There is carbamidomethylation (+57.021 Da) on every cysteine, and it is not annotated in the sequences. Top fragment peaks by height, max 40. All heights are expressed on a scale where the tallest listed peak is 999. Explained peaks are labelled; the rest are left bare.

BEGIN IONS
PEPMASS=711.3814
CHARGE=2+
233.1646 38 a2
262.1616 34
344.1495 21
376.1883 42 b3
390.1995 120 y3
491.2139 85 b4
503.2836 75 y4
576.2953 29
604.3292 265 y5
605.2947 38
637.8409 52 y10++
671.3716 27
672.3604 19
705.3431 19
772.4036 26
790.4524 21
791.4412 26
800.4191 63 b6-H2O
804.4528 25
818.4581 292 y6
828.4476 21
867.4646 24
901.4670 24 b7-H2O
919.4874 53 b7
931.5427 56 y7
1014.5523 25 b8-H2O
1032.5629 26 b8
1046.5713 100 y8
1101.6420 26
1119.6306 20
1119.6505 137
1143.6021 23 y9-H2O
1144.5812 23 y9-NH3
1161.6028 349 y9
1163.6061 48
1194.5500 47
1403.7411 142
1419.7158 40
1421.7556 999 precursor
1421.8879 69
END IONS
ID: FLDDLK[hydroxyisobutyryl]TLDQK, 90%
Calculated monoisotopic mass: 1420.7450 Da | Precursor error: +2.3 ppm | Explained intensity: 76% | Bonds covered: 8 of 10 | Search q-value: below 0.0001 | Organism: Mus musculus | Neutral mass: 1420.748 Da | Order not shown by the fragments: D9-K11

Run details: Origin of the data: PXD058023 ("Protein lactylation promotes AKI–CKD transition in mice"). Source organism: Mus musculus. Protease used: trypsin. Tandem mass spectra were obtained on timsTOF Pro. Multiply charged fragments may be listed at their singly charged m/z, since the data were charge-deconvoluted.